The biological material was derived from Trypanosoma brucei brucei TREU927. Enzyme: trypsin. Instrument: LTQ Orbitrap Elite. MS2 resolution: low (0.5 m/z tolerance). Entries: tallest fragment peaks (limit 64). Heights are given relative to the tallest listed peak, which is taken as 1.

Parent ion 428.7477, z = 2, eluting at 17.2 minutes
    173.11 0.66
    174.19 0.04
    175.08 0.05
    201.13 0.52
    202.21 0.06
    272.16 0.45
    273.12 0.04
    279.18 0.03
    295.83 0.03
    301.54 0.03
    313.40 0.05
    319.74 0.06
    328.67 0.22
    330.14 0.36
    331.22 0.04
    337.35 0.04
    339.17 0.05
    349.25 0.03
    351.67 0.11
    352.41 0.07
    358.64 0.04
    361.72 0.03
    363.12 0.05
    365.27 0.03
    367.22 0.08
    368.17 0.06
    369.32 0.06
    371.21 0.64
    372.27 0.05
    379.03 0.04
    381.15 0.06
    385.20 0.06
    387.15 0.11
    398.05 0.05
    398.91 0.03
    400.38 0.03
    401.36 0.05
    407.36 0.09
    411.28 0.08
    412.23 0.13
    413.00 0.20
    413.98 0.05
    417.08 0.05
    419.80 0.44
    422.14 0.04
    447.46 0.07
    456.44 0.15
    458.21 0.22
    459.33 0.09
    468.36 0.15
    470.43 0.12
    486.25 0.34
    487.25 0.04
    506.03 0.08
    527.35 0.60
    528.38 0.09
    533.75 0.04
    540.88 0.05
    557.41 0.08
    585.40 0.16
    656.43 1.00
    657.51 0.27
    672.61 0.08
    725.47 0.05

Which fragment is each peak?
173.11 is a2, 175.08 is y1, 201.13 is b2, 272.16 is y2, 328.67 is y6^2, 330.14 is b3, 371.21 is y3, 372.27 is y3+i, 387.15 is b4, 419.80 is precursor-H2O^2, 470.43 is y4, 486.25 is b5, 487.25 is b5+i, 527.35 is y5, 528.38 is y5+i, 585.40 is b6, 656.43 is y6, 657.51 is y6+i

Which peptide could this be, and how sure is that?
SLEGVVPR
Certainty: 99%

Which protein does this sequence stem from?
Uncharacterized protein (Tb04.5E12.590, Q580C5), residues 83 to 90.

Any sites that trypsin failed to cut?
Zero.